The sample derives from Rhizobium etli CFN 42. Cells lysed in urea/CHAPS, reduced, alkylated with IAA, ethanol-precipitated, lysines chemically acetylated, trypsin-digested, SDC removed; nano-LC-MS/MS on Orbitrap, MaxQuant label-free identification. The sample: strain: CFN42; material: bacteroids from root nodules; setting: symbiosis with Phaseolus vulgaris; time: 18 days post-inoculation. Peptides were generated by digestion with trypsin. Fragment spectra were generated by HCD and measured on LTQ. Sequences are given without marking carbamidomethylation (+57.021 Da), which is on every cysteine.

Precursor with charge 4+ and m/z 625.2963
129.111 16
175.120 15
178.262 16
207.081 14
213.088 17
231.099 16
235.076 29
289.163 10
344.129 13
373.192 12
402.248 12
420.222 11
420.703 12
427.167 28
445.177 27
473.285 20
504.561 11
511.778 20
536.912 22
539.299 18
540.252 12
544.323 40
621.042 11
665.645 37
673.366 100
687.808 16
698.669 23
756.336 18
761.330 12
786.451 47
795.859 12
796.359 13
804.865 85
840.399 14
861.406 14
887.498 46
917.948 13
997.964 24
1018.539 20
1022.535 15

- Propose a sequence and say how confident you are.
  M[Oxidation]SGLVCLLPHGYEGQGPEHSSAR (secure, 99%)

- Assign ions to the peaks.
  175.120	y1
207.081	a2
235.076	b2
373.192	LVC internal
420.222	y4
420.703	y8++
504.561	y14+++
536.912	y15+++
540.252	y5-NH3
621.042	precursor-NH3++++
665.645	y18+++
687.808	y13++
698.669	y19+++
756.336	y14++
795.859	y15-H2O++
796.359	y15-NH3++
804.865	y15++
840.399	y8
861.406	y16++
917.948	y17++
997.964	y18++
Apparently also in the isolation window: ETMTIEAAINR (2+, m/z 624.82): b2 231.099, y2 289.163, y3 402.248, y4 473.285, y5 544.323, y6 673.366, y7 786.451, y8 887.498, y9 1018.539